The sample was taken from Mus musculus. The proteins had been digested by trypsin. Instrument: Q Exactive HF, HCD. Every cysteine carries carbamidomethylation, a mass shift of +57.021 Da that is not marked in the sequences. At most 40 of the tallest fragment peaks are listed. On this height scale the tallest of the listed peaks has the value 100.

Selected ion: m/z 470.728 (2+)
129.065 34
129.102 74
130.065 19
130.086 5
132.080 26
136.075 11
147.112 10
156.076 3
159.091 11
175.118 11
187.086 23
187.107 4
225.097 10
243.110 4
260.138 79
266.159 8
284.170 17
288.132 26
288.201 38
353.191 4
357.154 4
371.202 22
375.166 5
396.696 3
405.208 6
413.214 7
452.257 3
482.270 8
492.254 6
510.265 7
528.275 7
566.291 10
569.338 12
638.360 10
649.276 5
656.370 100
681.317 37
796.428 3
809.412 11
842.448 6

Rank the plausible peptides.
MKDYDLR, 99%

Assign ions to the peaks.
175.118 y1
288.201 y2
566.291 y4
681.317 y5
809.412 y6
405.208 y6 2+
260.138 b2
375.166 b3
396.696 y6-NH3 2+
357.154 b3-H2O
136.075 Y immonium